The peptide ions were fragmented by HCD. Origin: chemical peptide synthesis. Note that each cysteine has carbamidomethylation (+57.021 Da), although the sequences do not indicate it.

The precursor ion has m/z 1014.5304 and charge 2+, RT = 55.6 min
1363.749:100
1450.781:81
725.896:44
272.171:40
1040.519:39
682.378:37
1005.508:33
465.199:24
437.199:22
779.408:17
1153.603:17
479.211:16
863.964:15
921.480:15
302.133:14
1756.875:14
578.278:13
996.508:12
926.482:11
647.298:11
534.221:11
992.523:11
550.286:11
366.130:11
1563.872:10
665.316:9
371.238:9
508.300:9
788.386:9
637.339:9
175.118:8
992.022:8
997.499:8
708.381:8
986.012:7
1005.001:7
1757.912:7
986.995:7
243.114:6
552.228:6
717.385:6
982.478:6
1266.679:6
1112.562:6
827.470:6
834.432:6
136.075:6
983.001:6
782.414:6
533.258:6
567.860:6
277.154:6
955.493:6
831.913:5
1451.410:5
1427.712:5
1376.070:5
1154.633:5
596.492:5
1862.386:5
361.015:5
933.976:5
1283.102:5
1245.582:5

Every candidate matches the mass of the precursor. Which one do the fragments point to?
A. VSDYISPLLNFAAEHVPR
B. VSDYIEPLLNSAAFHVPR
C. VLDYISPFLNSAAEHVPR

VSDYISPLLNFAAEHVPR (A). Count the b and y ions that match: 23 for A, 13 for B and 8 for C.

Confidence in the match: 99%
Fragment ions:
- y12, 1363.749
- y13, 1450.781
- y13²⁺, 725.896
- y2, 272.171
- y9, 1040.519
- y12²⁺, 682.378
- parent-H2O²⁺, 1005.508
- b4, 465.199
- a4, 437.199
- y7, 779.408
- y10, 1153.603
- int. SDYI, 479.211
- y15²⁺, 863.964
- y16²⁺, 921.480
- b3, 302.133
- b16, 1756.875
- b5, 578.278
- y8, 926.482
- b6-H2O, 647.298
- a5, 550.286
- int. SDY, 366.130
- y14, 1563.872
- b6, 665.316
- y3, 371.238
- y4, 508.300
- y5, 637.339
- y1, 175.118
- y6, 708.381
- y13-NH3²⁺, 717.385
- y11, 1266.679
- imm Y, 136.075
- int. YI, 277.154